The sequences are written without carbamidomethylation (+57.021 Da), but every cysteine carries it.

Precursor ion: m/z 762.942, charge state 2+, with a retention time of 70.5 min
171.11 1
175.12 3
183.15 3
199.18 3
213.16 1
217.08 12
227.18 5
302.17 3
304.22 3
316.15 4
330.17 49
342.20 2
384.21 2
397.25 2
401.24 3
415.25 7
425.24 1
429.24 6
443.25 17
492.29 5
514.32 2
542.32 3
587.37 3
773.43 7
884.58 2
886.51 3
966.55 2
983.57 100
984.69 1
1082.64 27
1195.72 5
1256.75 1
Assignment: TDLIVPIGEWILR, probability 0.99
Mods: none | Calculated monoisotopic mass: 1523.8712 Da | Share of listed intensity explained: 91% | Protein's organism: Synechocystis sp. | Neutral mass: 1523.869 Da
Peak identities:
mz,ion
175.12,y1
587.37,y4
773.43,y6
886.51,y7
983.57,y8
492.29,y8 2+
1082.64,y9
1195.72,y10
217.08,b2
330.17,b3
443.25,b4
542.32,b5
966.55,y8-NH3
425.24,b4-H2O
302.17,a3
415.25,a4
514.32,a5
171.11,int. IG
199.18,int. LI-CO
213.16,int. IV
227.18,int. LI
342.20,int. DLI

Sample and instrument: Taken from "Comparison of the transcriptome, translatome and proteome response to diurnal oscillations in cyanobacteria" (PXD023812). In terms of species, the sample is from Synechocystis sp. PCC 6803 substr. GT-I. Sample conditions: strain: PCC 6803 substrain GT-I; material: cells; medium: BG-11; setting: turbidostat photobioreactor, artificial day-night light regime, 7% CO2. Digestion protease: trypsin. The peptide ions were fragmented by HCD; the mass spectrometer was Q Exactive HF.